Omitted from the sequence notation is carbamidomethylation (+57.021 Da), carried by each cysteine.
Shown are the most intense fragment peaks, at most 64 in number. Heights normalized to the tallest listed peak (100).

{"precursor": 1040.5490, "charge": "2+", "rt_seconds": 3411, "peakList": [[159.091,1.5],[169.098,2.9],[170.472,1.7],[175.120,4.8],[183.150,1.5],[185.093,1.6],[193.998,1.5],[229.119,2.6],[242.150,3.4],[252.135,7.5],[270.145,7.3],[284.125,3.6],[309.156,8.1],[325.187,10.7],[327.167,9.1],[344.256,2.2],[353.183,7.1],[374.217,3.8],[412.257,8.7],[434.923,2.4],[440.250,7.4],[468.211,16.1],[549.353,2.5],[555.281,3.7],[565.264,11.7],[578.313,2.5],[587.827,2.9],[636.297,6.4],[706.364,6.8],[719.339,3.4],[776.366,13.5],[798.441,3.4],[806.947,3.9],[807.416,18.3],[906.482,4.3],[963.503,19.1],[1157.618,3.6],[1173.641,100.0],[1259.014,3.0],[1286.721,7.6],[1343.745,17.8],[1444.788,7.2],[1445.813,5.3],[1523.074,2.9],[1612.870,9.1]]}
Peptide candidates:
  (-17.03)-QGAIDPATGLPIGVTGAGFAQR, firm
Modified residues: cyclisation to pyroglutamate on the N-terminus
Formula: C92H146N26O29
Explained intensity: 86%
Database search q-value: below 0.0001
Protein match: Matrin-type domain-containing protein (FUG_LOCUS257691, A0A4E9DY66)
Residues: 496-517
Precursor neutral mass: 2079.083 Da
Residues the ladder does not order: Q1-I4, P11-I12, G16-A17, G18-F19, A20-Q21
Peak assignments:
  169.10 int PA
  175.12 y1
  229.12 int ID
  242.15 int GAI
  252.14 int PAT-H2O
  270.15 int PAT
  284.13 int DPA
  325.19 a4
  327.17 int PATG
  353.18 b4
  374.22 y3
  440.25 int PATGL
  468.21 b5
  565.26 b6
  578.31 y5
  636.30 b7
  706.36 y7
  719.34 b8-H2O
  776.37 b9-H2O
  798.44 y17-NH3²⁺
  806.95 y17²⁺
  807.42 y8
  906.48 y9
  963.50 y10
  1173.64 y12
  1286.72 y13
  1343.75 y14
  1444.79 y15
  1612.87 y17

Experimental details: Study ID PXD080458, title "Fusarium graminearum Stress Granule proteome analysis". Sample species: Fusarium graminearum. The sample: extract: stress granule-enriched fraction. enzyme=trypsin. Run on Q Exactive.